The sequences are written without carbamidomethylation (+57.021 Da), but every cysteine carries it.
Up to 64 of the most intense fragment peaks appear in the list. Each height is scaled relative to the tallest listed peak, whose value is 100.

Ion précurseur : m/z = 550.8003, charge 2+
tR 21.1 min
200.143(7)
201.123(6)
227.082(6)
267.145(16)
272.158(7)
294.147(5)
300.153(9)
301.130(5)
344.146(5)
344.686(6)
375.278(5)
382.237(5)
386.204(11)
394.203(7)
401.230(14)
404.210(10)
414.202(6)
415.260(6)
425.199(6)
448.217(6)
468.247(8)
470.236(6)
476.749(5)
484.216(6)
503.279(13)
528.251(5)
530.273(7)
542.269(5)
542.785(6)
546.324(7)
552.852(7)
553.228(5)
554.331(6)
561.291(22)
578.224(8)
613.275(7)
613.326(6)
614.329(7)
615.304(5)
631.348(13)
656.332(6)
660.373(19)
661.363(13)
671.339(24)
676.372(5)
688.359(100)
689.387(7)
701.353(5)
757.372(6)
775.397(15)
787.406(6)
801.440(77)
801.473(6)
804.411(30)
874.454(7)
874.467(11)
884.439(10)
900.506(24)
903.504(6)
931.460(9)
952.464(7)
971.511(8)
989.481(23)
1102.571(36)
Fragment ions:
ion	m/z
y(3)	404.210
y(4)	503.279
y(6)	688.359
y(6)^2	344.686
y(7)	801.440
y(7)^2	401.230
y(8)	900.506
b(3)	300.153
y(3)-18	386.204
y(5)-18	613.326
y(6)-17	671.339
a(3)	272.158
Sequence: AEVIGQVQEK (0.99)
PTMs: none; Calculated monoisotopic mass: 1099.5873 Da; Bond coverage: 5 of 9; Taxon: Caulobacter vibrioides; Order not fixed by the main ion series: A1-E2, G5-Q6, Q8-K10

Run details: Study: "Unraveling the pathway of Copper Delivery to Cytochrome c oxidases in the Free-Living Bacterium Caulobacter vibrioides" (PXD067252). Derived from Caulobacter vibrioides NA1000. Sample conditions: strain: NA1000; material: whole cells. The protein sample was treated with trypsin for digestion. Mass spectrometer: timsTOF Pro.